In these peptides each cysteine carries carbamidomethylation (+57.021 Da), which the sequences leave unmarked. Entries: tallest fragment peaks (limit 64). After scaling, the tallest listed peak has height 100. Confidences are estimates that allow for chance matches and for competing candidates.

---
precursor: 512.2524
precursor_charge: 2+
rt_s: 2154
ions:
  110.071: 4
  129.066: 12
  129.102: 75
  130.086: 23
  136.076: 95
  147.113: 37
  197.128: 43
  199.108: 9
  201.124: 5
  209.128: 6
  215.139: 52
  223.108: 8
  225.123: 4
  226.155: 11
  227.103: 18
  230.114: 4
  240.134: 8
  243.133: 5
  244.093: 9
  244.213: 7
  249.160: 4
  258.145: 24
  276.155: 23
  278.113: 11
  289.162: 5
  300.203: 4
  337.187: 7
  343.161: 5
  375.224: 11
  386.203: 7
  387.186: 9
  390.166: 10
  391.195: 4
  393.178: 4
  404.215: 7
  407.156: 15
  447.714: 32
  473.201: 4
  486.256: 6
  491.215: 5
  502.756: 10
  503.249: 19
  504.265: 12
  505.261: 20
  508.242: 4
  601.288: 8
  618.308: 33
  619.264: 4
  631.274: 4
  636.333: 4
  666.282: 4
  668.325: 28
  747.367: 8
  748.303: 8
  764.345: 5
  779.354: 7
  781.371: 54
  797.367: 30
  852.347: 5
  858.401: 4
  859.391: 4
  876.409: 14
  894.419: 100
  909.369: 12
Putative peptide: EIYNEVEK
Confidence: 0.99
Calculated mass: 1022.4920 Da | Error: -1.8 ppm | Matched intensity: 52% | Backbone bonds with an ion: 6 of 7 | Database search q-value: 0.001 | Protein's organism: Entamoeba histolytica | Neutral mass: 1022.490 Da | Order taken from the database: E1-I2
Fragment matches:
imm(Y): 136.076
y1-H2O: 129.102
y6: 781.371
a2: 215.139
y1: 147.113
y5: 618.308
y2-H2O: 258.145
y2: 276.155
y1-NH3: 130.086
prec-H2O++: 503.249
YNE internal: 407.156
y4: 504.265
y3: 375.224
YN internal: 278.113
NE internal: 244.093
y5-NH3: 601.288
y4-H2O: 486.256
b2: 243.133
NEV internal: 343.161
y6-NH3: 764.345
b5-H2O: 631.274
IYN internal: 391.195
b2-H2O: 225.123

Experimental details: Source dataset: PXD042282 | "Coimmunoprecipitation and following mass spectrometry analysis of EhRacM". Origin (species): Entamoeba histolytica HM-1:IMSS. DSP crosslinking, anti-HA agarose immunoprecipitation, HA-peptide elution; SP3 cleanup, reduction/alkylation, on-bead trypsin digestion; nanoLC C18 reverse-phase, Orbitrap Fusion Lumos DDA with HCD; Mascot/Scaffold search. The proteins had been digested by trypsin. Data acquired on Orbitrap Fusion Lumos.